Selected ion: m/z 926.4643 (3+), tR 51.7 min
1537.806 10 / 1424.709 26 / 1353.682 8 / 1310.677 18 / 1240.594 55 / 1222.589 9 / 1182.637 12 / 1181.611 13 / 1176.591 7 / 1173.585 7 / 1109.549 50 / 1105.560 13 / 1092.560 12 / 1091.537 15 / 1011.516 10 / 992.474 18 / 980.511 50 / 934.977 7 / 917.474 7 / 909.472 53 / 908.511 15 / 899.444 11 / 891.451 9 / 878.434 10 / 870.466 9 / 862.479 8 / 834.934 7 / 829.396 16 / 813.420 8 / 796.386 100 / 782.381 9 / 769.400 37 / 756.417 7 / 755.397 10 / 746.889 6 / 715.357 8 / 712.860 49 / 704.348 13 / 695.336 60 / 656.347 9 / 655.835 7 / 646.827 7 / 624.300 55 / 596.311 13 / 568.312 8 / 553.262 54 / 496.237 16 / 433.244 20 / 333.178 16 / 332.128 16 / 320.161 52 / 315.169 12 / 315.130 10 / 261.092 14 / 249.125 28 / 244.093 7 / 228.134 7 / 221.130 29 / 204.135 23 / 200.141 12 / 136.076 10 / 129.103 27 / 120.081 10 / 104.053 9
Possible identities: {"TFALYGEKTVAENIMEALTAAGYEGK": "secure, 99%"}
Modified residues: none
Molecular formula: C124H193N29O41S
Theoretical neutral mass: 2776.3629 Da
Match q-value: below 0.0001
Precursor neutral mass: 2776.371 Da
Fragment ions: 104.053 M immonium, 120.081 F immonium, 129.103 y1-18, 136.076 Y immonium, 200.141 int. NI-28, 204.135 y2, 221.130 a2, 228.134 int. NI, 244.093 int. EN, 249.125 b2, 261.092 int. ME, 315.130 int. AEN, 315.169 y3-18, 320.161 b3, 332.128 int. MEA, 333.178 y3, 433.244 b4, 496.237 y4, 553.262 y5, 568.312 a5, 596.311 b5, 624.300 y6, 646.827 b12-18^2, 655.835 b12^2, 695.336 y7, 704.348 b13-17^2, 712.860 b13^2, 769.400 b14^2, 782.381 b7, 796.386 y8, 834.934 b15^2, 891.451 y9-18, 899.444 b16^2, 909.472 y9, 980.511 y10, 1011.516 b9, 1091.537 y21^2, 1092.560 b10-18, 1109.549 y11, 1181.611 b11, 1222.589 y12-18, 1240.594 y12, 1310.677 b12, 1353.682 y13, 1424.709 b13, 1537.806 b14

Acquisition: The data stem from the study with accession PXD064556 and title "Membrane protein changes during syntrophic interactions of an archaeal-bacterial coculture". Species listed for the study: Nitratidesulfovibrio vulgaris str. Hildenborough and Methanococcus maripaludis S2. Conditions of this sample: treatment: monoculture; material: whole cells; medium: CCMA medium, anaerobic, 37 °C; time: stationary phase. Digested with trypsin. Which instrument and fragmentation? Orbitrap Exploris 480 and HCD.